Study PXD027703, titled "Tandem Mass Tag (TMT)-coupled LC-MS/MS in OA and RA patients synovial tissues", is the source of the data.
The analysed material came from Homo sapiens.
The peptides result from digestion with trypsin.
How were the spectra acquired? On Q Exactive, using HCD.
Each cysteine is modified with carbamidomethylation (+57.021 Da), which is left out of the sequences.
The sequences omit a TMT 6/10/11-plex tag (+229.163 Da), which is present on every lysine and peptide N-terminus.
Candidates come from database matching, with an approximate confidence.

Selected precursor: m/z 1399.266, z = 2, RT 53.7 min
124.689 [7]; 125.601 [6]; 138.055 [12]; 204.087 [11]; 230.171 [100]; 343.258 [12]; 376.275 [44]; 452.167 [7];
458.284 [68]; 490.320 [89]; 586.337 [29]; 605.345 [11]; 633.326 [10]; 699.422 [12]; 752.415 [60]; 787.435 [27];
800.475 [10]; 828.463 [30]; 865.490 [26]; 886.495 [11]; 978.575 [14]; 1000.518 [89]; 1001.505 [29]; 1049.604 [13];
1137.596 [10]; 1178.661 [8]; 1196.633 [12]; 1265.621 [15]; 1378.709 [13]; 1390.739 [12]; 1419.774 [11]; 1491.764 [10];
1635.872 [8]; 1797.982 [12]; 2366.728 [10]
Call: IDQLEGDHQLIQEALIFDNK
Assignment confidence: confident, 99%
Modifications: only the fixed ones
Molecular formula: C119[13C]8H203N29[15N]2O39
Theoretical neutral mass: 2796.5064 Da
Bonds covered: 17 of 19
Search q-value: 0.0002
Source protein: Alpha-actinin-1 (ACTN1, P12814)
Precursor neutral mass: 2796.517 Da
Peak assignments:
whole tag 230.17
b1 343.26
y1 376.28
b2 458.28
y2 490.32
b3 586.34
y3 605.35
b4 699.42
y4 752.42
a5 800.48
b5 828.46
y5 865.49
y6 978.58
b7 1000.52
y7 1049.60
b8 1137.60
y8 1178.66
b9 1265.62
b10 1378.71
prec-NH3(2+) 1390.74
y13 1797.98